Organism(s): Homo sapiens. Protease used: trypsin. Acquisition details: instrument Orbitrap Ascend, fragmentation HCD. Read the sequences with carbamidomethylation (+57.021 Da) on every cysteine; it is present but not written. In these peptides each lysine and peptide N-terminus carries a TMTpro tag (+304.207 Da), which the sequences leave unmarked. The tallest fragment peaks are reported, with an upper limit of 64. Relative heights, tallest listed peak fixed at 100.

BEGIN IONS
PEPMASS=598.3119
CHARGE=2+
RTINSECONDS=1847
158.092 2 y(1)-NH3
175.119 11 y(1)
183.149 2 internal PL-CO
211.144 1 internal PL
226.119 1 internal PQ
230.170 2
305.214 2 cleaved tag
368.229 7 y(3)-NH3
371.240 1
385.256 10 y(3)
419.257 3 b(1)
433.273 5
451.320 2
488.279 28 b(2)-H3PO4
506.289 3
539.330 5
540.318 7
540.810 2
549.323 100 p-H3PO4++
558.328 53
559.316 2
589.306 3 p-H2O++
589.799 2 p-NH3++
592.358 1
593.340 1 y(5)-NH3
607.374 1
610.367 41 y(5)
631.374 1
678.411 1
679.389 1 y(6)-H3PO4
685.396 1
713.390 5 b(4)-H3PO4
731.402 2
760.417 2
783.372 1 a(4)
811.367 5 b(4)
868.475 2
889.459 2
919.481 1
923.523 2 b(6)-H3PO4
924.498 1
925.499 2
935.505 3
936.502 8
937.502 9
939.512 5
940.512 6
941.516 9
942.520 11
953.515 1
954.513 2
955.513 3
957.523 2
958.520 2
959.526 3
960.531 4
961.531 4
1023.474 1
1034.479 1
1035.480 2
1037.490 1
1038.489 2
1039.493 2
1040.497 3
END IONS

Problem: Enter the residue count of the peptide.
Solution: 7 amino acid residues.

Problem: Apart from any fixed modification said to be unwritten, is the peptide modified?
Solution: Yes; phosphorylation on S2.

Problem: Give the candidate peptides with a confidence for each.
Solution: NS[Phospho]PQPLR
Confidence: strong